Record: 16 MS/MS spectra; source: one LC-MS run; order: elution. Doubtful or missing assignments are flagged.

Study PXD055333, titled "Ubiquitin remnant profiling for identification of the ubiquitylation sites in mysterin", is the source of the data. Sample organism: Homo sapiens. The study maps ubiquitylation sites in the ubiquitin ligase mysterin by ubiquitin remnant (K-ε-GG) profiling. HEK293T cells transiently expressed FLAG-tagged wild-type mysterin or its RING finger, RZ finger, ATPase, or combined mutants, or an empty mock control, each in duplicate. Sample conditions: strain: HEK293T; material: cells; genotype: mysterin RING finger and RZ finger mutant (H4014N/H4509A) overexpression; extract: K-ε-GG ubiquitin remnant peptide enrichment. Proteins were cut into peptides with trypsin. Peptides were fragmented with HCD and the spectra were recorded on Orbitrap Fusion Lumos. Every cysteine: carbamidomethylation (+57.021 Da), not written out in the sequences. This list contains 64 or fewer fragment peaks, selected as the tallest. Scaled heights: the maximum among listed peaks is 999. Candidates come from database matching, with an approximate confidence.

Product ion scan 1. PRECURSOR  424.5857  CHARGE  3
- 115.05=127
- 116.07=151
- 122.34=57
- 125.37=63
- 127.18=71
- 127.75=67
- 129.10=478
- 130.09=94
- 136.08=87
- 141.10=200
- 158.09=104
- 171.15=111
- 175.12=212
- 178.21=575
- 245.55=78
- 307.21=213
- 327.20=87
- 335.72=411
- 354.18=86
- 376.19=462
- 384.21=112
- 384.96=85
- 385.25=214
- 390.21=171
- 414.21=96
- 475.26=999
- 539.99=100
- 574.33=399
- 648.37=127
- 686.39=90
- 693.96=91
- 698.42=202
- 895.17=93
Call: KVEK(+114.04)VVVSNR
P(correct): 0.85
Not ruled out: other 0.15
PTMs: a diglycine remnant of ubiquitin on K4; Monoisotopic mass: 1270.7357 Da; Matched intensity: 40%; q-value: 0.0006; Protein: Heat shock protein HSP 90-alpha (HSP90AA1, P07900); Location: 582-591
Labelled peaks: 158.09 (y1-NH3) | 175.12 (y1) | 376.19 (y3) | 385.25 (internal VVVS) | 475.26 (y4) | 574.33 (y5) | 698.42 (b5)

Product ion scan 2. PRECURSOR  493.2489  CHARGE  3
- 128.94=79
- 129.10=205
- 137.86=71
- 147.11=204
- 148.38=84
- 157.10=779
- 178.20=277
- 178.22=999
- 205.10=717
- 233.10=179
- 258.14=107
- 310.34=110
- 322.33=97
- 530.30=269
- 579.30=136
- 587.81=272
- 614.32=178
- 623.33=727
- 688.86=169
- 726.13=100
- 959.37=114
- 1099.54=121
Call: TMADGNEK(+114.04)KLEK
P(correct): 0.45
Not ruled out: TMADGNEKK(+114.04)LEK 0.45
Protein: 14-3-3 protein eta (YWHAH, Q04917); Location: 70-81
Labelled peaks (best match): 129.10 (y1-H2O) | 147.11 (y1) | 205.10 (a2) | 233.10 (b2) | 530.30 (y8^2) | 579.30 (y9-NH3^2) | 587.81 (y9^2) | 614.32 (y10-H2O^2) | 623.33 (y10^2)

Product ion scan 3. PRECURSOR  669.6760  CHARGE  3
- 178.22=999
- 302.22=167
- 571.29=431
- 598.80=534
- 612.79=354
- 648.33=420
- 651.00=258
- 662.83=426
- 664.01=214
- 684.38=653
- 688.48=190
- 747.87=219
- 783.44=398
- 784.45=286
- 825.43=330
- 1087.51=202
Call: DK(+114.04)ADRTQTGHVLGNPQR
P(correct): 0.90
PTMs: a diglycine remnant of ubiquitin on K2; Monoisotopic mass: 2006.0042 Da; Matched intensity: 42%; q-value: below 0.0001; Protein: E3 ubiquitin-protein ligase RNF213 (RNF213, Q63HN8); Location: 4548-4564
Labelled peaks: 571.29 (y5) | 612.79 (b10^2) | 664.01 (parent-NH3^3) | 684.38 (y6) | 783.44 (y7) | 825.43 (y15^2) | 1087.51 (b9)

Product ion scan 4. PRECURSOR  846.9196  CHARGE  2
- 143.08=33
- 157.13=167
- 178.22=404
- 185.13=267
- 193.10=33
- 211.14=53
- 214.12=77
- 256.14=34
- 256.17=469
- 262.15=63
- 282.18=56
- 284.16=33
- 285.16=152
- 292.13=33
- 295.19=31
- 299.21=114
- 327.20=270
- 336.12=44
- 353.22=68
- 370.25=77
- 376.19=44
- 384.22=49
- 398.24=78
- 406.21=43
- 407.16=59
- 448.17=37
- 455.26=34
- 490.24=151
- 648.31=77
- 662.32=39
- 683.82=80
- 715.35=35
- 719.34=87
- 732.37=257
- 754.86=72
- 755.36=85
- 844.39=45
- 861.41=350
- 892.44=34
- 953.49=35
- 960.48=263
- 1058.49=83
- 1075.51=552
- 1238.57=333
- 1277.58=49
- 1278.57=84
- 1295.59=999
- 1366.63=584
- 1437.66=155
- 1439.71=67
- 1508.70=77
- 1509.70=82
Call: ALAAAGYDVEK(+114.04)NNSR
P(correct): 0.99
PTMs: a diglycine remnant of ubiquitin on K11; Monoisotopic mass: 1691.8227 Da; Matched intensity: 84%; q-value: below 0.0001
Labelled peaks: 143.08 (internal AA) | 157.13 (a2) | 185.13 (b2) | 214.12 (internal AAA) | 256.17 (b3) | 262.15 (y2) | 292.13 (internal AGY) | 299.21 (a4) | 327.20 (b4) | 336.12 (internal GYD) | 370.25 (a5) | 376.19 (y3) | 398.24 (b5) | 407.16 (internal AGYD) | 455.26 (b6) | 490.24 (y4) | 648.31 (y10^2) | 683.82 (y11^2) | 715.35 (b8-H2O) | 719.34 (y12^2) | 732.37 (y5) | 754.86 (y13^2) | 755.36 (y13^2 isotope) | 844.39 (y6-NH3) | 861.41 (y6) | 960.48 (y7) | 1058.49 (y8-NH3) | 1075.51 (y8) | 1238.57 (y9) | 1277.58 (y10-H2O) | 1278.57 (y10-NH3) | 1295.59 (y10) | 1366.63 (y11) | 1437.66 (y12) | 1508.70 (y13) | 1509.70 (y13 isotope)

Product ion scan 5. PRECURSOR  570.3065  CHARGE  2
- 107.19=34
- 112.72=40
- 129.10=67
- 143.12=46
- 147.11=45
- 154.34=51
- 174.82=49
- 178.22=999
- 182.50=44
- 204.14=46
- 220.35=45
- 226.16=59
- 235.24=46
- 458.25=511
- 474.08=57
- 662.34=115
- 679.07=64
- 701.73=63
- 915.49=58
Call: (-17.03)-QLPGVK(+114.04)SEGK
P(correct): 0.90
PTMs: cyclisation to pyroglutamate on the N-terminus and a diglycine remnant of ubiquitin on K6; Monoisotopic mass: 1138.5982 Da; Matched intensity: 35%; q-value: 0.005; Protein: Poly [ADP-ribose] polymerase 1 (PARP1, P09874); Location: 198-207
Labelled peaks: 129.10 (y1-H2O) | 147.11 (y1) | 204.14 (y2) | 458.25 (y8^2) | 662.34 (y5) | 915.49 (y8)

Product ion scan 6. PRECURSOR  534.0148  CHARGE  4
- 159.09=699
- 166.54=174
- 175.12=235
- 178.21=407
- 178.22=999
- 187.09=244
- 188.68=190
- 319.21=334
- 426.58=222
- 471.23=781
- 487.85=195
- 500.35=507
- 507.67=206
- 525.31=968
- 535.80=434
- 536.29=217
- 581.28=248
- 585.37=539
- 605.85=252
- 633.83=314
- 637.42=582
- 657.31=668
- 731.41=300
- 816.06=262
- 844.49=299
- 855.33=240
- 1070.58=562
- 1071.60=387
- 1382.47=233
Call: RGEAGWEGGYPEIVK(+114.04)ENK
P(correct): 0.75
Not ruled out: RGEAGWEGGYPEIVKENK(+114.04) 0.15
Protein: RNA cytosine C(5)-methyltransferase NSUN2 (NSUN2, Q08J23); Location: 29-46
Labelled peaks (best match): 159.09 (imm. W) | 471.23 (b5) | 535.80 (y8^2) | 657.31 (b6) | 731.41 (y5) | 844.49 (y6) | 1070.58 (y8)

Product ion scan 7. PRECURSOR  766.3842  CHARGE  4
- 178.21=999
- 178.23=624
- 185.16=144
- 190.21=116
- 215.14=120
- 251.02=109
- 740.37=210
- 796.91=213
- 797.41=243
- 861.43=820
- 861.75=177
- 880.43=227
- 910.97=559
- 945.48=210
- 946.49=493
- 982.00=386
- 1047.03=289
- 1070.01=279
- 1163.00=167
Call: TQK(+114.04)EIEQEAAVELSQLRDPQHDLDR
P(correct): 0.90
PTMs: a diglycine remnant of ubiquitin on K3; Monoisotopic mass: 3061.5065 Da; Matched intensity: 49%; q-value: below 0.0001; Protein: Cytochrome b-c1 complex subunit Rieske, mitochondrial (UQCRFS1, P47985); Location: 180-204
Labelled peaks: 740.37 (y12^2) | 796.91 (y13^2) | 797.41 (y13^2 isotope) | 861.43 (y14^2) | 880.43 (y7) | 910.97 (y15^2) | 946.49 (y16^2) | 982.00 (y17^2)

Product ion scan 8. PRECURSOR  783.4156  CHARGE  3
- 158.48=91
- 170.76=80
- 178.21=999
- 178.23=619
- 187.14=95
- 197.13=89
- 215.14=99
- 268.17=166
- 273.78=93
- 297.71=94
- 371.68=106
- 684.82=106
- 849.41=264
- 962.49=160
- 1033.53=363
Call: LTAMTLK(+114.04)TNQVAIAQTLECK
P(correct): 0.60
Not ruled out: other 0.40
Labelled peaks: 187.14 (a2) | 197.13 (b2-H2O) | 215.14 (b2) | 268.17 (b3-H2O) | 849.41 (y7) | 962.49 (y8) | 1033.53 (y9)

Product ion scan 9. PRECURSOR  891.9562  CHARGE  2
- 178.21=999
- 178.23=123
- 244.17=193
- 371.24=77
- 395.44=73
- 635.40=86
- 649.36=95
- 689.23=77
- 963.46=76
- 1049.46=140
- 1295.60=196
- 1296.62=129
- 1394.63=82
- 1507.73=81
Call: KFLVFVANFDENDPK
P(correct): 0.90
PTMs: none; Monoisotopic mass: 1781.8988 Da; Matched intensity: 32%; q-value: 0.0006; Protein: Rab GDP dissociation inhibitor alpha (GDI1, P31150); Location: 142-156
Labelled peaks: 244.17 (y2) | 371.24 (b3-H2O) | 635.40 (b5) | 1049.46 (y9) | 1295.60 (y11) | 1507.73 (y13)

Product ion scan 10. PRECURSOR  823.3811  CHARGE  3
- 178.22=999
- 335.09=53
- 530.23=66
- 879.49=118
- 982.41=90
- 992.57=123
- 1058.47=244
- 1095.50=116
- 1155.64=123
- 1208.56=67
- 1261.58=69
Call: LHFSCSSYLITTPCYSDAFAK
P(correct): 0.60
Not ruled out: other 0.40
Labelled peaks: 982.41 (b8) | 1058.47 (y9) | 1095.50 (b9) | 1208.56 (b10)

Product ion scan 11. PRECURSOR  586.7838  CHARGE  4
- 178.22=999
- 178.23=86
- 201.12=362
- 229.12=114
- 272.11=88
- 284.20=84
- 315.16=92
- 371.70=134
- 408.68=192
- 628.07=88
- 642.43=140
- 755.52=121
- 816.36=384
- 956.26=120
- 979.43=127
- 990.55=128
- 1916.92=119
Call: DIFVK(+114.04)LTTMAMYPEDHYR
P(correct): 0.60
Not ruled out: other 0.40
Labelled peaks: 201.12 (a2) | 229.12 (b2) | 408.68 (y6^2) | 816.36 (y6) | 979.43 (y7)

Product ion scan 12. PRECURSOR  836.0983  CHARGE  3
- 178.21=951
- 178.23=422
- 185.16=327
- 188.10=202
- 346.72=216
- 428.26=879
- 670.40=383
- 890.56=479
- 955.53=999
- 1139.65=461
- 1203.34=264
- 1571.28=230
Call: LVQTTYECLMQAIDAVK(+114.04)PGVR
P(correct): 0.60
Not ruled out: other 0.40
Labelled peaks: 185.16 (a2) | 428.26 (y4) | 670.40 (y5) | 955.53 (y8) | 1139.65 (y10)

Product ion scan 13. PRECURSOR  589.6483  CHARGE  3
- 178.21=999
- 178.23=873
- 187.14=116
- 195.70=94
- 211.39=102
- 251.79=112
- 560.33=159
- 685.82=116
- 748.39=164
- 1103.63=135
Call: GTLGGMFGMLK(+114.04)GLVGSK
P(correct): 0.60
Not ruled out: other 0.40
Labelled peaks: 560.33 (y6) | 748.39 (y14^2) | 1103.63 (y10)

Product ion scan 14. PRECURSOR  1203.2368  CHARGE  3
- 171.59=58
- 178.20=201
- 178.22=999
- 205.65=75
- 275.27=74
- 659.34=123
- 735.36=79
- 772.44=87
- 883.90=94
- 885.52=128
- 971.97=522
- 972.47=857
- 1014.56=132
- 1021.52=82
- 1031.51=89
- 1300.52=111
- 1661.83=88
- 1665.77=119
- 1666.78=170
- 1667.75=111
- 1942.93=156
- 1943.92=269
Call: GNTK(+114.04)VMSEMLTEMVPGQEDSSDLELLQELNR
P(correct): 0.60
Not ruled out: other 0.40
Labelled peaks: 659.34 (y5) | 772.44 (y6) | 885.52 (y7) | 971.97 (y17^2) | 972.47 (y17^2 isotope) | 1014.56 (y8) | 1021.52 (y18^2) | 1665.77 (b14) | 1666.78 (b14 isotope) | 1942.93 (y17) | 1943.92 (y17 isotope)

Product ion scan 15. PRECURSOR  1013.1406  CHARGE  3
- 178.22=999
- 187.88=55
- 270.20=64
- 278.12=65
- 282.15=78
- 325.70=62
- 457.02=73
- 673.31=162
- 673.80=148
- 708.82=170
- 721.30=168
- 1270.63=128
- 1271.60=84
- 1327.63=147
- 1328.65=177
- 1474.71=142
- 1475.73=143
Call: YTFHGDPHATFAAFFGGSNPFEIFFGR
P(correct): 0.60
Not ruled out: other 0.40
Labelled peaks: 673.31 (b12^2) | 708.82 (b13^2) | 721.30 (b6) | 1270.63 (y11) | 1327.63 (y12) | 1328.65 (y12 isotope) | 1474.71 (y13)

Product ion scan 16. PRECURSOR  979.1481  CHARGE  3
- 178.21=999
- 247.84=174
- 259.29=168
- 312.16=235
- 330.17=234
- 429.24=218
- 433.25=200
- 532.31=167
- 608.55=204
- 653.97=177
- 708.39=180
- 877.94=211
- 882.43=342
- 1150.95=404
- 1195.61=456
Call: DTLVQGLNEAGDDLEAVAK(+114.04)FLDSTGSR
P(correct): 0.60
Not ruled out: other 0.40
Labelled peaks: 312.16 (b3-H2O) | 330.17 (b3) | 429.24 (b4) | 882.43 (y8) | 1195.61 (y10)